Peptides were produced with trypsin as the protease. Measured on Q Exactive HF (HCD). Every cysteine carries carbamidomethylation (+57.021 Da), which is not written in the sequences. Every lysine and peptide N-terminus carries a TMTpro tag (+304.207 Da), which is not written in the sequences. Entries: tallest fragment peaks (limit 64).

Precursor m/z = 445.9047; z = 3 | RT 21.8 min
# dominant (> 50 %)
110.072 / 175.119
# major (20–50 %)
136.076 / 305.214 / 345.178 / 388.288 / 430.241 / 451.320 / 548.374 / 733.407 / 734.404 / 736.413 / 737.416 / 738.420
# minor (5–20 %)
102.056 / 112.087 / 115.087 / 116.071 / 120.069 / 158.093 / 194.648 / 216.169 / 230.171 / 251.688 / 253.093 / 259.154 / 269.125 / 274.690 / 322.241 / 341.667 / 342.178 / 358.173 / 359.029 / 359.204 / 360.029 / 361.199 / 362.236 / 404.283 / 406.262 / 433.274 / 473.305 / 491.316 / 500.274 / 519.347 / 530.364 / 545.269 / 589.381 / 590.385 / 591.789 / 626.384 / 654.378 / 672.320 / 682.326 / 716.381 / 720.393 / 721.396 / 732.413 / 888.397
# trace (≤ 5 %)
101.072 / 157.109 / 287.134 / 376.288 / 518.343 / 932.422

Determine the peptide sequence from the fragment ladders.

The neutral mass of the precursor (m/z 445.9047, 3+) is 1334.692 Da.

Reading from the C-terminal end, the y series starts at water plus a proton (19.018):
y1 175.119: +156.101 = R
y3 359.204: +184.085 = a gap (could be P + S, in either order)
y4 430.241: +71.037 = A
y5 545.269: +115.028 = D
y6 682.326: +137.057 = H
y8 932.422: +250.096 = a gap (could be S + Y, in either order)
End of the y ladder to MH+: 403.28 = V with the terminal +304.21

From the N-terminus, the b series, with one proton (1.007) as its origin:
b1 404.283: +403.276 = V with the terminal +304.21
b2 491.316: +87.033 = S
b3 654.378: +163.062 = Y

From these steps alone: VSYHDA[gap 184.085]R.

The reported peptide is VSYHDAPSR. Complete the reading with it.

The gap of 184.085 is PS, calculated 184.085.
Whole peptide: calculated 1334.690 Da, measured 1334.692.

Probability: 99%
Matched peaks:
m/z 110.072: imm H
m/z 112.087: imm R-NH3
m/z 136.076: imm Y
m/z 157.109: y_1-H2O
m/z 158.093: y_1-NH3
m/z 175.119: y_1
m/z 305.214: whole tag
m/z 341.667: y_6++
m/z 342.178: y_3-NH3
m/z 359.204: y_3
m/z 376.288: a_1
m/z 404.283: b_1
m/z 430.241: y_4
m/z 473.305: b_2-H2O
m/z 491.316: b_2
m/z 545.269: y_5
m/z 626.384: a_3
m/z 654.378: b_3
m/z 682.326: y_6
m/z 932.422: y_8